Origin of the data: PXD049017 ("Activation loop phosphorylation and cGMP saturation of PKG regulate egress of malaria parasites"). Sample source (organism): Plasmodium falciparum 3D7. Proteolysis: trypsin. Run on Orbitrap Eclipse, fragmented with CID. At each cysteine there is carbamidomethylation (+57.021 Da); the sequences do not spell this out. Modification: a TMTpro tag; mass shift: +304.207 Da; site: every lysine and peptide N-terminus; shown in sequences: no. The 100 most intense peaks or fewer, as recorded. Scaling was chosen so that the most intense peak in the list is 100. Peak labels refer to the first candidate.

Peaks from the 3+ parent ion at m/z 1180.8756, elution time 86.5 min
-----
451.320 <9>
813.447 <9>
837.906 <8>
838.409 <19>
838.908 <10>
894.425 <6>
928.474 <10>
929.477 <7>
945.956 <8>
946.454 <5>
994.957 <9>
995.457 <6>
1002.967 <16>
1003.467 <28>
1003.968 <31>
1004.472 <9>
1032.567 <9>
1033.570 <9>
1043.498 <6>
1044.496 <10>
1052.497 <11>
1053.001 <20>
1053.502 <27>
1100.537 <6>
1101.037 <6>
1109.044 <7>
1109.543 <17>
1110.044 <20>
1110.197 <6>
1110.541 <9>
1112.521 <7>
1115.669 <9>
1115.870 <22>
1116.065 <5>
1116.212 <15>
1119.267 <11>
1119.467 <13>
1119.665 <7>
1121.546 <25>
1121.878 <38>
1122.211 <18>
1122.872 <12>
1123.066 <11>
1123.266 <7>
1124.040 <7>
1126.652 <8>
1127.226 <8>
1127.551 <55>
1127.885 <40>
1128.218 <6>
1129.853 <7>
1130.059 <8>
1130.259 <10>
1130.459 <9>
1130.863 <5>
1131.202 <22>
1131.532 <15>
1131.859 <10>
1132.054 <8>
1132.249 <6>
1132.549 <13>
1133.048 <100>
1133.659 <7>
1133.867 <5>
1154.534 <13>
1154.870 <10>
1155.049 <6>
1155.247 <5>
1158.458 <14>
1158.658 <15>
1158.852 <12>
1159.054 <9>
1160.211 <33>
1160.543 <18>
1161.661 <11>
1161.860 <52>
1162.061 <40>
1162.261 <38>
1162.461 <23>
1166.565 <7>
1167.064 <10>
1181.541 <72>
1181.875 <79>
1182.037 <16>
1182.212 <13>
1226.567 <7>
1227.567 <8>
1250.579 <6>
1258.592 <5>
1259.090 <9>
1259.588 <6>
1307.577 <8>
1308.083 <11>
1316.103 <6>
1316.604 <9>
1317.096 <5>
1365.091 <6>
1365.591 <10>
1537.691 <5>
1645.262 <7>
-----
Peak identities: y1 (451.320) | y4 (813.447) | y5 (928.474) | y6 (1043.498) | b7 (1032.567) | b12++ (837.906) | b15++ (1002.967) | b16++ (1052.497) | b17++ (1109.044) | y7-H3PO4 (1112.521) | y8-H3PO4 (1226.567) | b17-NH3++ (1100.537) | y5 iso1 (929.477) | b15++ iso1 (1003.467) | b15++ iso2 (1003.968) | b15++ iso3 (1004.472) | b7 iso1 (1033.570) | b16++ iso1 (1053.001) | b16++ iso2 (1053.502) | b17-NH3++ iso1 (1101.037) | b17++ iso1 (1109.543) | b17++ iso2 (1110.044) | b17++ iso3 (1110.541) | y8-H3PO4 iso1 (1227.567)
Best candidate: GISLNNEHFENDTNDVLNS(+79.97)DDM(+15.99)NTK (0.90)
Modifications: phosphorylation on S19 and oxidation on M22; Formula: C131[13C]14H229N36[15N]4O58PS; Calculated mass: 3539.6009 Da; Error: +1.2 ppm; Intensity explained: 20%; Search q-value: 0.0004; Protein: DNA2/NAM7 helicase, putative (PF3D7_1010200, Q8IJU3); Organism: Plasmodium falciparum; Observed mass: 3539.605 Da; Order not shown by the fragments: G1-E7, H8-D12, T13-D15, N18-S19, M22-T24